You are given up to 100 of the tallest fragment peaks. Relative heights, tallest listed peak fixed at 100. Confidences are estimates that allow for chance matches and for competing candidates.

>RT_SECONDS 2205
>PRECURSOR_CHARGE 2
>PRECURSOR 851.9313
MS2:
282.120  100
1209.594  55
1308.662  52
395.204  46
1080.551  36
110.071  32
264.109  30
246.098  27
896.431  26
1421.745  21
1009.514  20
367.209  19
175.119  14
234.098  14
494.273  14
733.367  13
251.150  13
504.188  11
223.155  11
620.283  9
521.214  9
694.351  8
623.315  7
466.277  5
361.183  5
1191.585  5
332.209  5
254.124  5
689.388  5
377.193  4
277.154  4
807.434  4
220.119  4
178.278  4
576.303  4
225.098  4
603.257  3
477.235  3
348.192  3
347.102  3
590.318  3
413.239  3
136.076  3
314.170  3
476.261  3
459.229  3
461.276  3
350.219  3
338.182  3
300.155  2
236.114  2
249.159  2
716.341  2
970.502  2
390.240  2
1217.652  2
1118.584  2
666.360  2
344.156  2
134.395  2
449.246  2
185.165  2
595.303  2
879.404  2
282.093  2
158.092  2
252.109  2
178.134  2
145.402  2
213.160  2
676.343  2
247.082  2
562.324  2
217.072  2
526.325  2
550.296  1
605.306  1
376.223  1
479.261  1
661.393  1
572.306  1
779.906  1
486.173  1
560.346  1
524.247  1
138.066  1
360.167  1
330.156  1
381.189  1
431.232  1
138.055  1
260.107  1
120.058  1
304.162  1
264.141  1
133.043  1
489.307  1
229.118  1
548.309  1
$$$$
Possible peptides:
* GSHLVEALYLVC[Carbamidomethyl]GER [almost certain, 99%]
Modified residues: carbamidomethylation on C12
Molecular formula: C74H119N21O23S
Calculated monoisotopic mass: 1701.8508 Da
Mass error: -1.6 ppm
Share of listed intensity explained: 85%
Bonds covered: 13 of 14
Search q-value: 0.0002
Neutral mass: 1701.848 Da
Cleavage: one end was not made by the enzyme
Assigned peaks:
  175.12 y1
  304.16 y2
  361.18 y3
  521.21 y4
  620.28 y5
  733.37 y6
  896.43 y7
  1009.51 y8
  1080.55 y9
  1209.59 y10
  605.31 y10 2+
  1308.66 y11
  1421.75 y12
  779.91 y13 2+
  282.12 b3
  395.20 b4
  494.27 b5
  623.32 b6
  694.35 b7
  807.43 b8
  970.50 b9
  158.09 y1-NH3
  344.16 y3-NH3
  504.19 y4-NH3
  603.26 y5-NH3
  716.34 y6-NH3
  879.40 y7-NH3
  1191.59 y10-H2O
  264.11 b3-H2O
  377.19 b4-H2O
  476.26 b5-H2O
  676.34 b7-H2O
  254.12 a3
  367.21 a4
  466.28 a5
  666.36 a7
  185.17 internal LV-CO
  213.16 internal LV
  223.16 internal HL-CO
  225.10 internal SH
  229.12 internal VE
  249.16 internal LY-CO
  251.15 internal HL
  260.11 internal VC[Carbamidomethyl]
  277.15 internal LY
  300.16 internal VEA
  314.17 internal EAL
  338.18 internal SHL
  347.10 internal C[Carbamidomethyl]GE
  348.19 internal ALY
  350.22 internal HLV
  376.22 internal YLV
  390.24 internal LYL
  413.24 internal LVEA
  461.28 internal ALYL
  477.24 internal EALY
  479.26 internal HLVE
  489.31 internal LYLV
  110.07 imm H
  133.04 imm C(cam)
  136.08 imm Y

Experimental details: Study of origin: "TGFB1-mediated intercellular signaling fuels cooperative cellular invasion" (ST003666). The sample was prepared from Homo sapiens. The study asks how leader and follower cell subpopulations, isolated from a collectively invading cancer cell population by image-guided selection (SaGA), communicate during cooperative invasion. Conditioned media from the two subpopulations were compared by label-free proteomics to define differences in their secreted proteins. Protein digestion was performed with trypsin. MS2 spectra: HCD, acquired on Thermo Orbitrap Fusion Lumos Tribrid.